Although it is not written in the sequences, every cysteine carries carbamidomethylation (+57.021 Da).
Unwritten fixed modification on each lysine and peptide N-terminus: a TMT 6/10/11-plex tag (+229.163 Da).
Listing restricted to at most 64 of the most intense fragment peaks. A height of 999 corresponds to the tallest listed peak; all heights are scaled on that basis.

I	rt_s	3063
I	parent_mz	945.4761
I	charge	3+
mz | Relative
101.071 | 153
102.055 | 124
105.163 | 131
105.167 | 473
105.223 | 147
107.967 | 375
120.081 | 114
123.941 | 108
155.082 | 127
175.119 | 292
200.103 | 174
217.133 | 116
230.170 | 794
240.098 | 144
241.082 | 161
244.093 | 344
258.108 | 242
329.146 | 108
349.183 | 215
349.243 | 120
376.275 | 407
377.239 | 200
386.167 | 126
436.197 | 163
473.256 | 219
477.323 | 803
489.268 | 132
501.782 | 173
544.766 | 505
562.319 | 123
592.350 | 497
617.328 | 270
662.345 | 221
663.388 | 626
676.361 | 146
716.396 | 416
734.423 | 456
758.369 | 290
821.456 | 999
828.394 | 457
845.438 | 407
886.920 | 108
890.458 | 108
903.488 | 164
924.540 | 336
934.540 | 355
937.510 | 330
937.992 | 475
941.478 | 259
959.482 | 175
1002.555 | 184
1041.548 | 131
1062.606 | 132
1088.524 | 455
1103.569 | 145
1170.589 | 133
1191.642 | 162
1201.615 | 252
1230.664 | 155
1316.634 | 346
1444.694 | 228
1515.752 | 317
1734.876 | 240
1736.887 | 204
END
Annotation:
m/z 101.07: immonium Q
m/z 102.06: immonium E
m/z 200.10: internal QA
m/z 230.17: intact tag
m/z 240.10: internal QE-H2O
m/z 244.09: internal EN
m/z 258.11: internal QE
m/z 329.15: internal AQE
m/z 376.28: y1
m/z 386.17: internal QEQ
m/z 477.32: y2
m/z 489.27: b2
m/z 592.35: y3
m/z 617.33: b3
m/z 663.39: y4
m/z 716.40: b4
m/z 734.42: y5
m/z 821.46: y6
m/z 845.44: b5
m/z 934.54: y7
m/z 941.48: b6-H2O
m/z 959.48: b6
m/z 1062.61: y8
m/z 1088.52: b7
m/z 1191.64: y9
m/z 1201.62: b8
m/z 1316.63: b9
m/z 1444.69: b10
Call: MQQVENELDQAQEQLSAAN[+0.9840]TK (prob. 99%)
PTMs: deamidation on N19; Calculated mass: 2833.4169 Da; Precursor error: -3.7 ppm; Explained intensity: 55%; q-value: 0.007; Protein: Tropomyosin (A4URH3); Position in protein: 50-70; Observed mass: 2833.406 Da; Order not shown by the fragments: M1-Q2, A11-Q12

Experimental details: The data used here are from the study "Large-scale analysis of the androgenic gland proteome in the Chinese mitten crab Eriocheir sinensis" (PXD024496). The sample was sourced from Eriocheir sinensis. Recorded for this sample: material: androgenic gland. Protein digestion was performed with trypsin. Mass spectrometer Q Exactive HF, fragmentation HCD.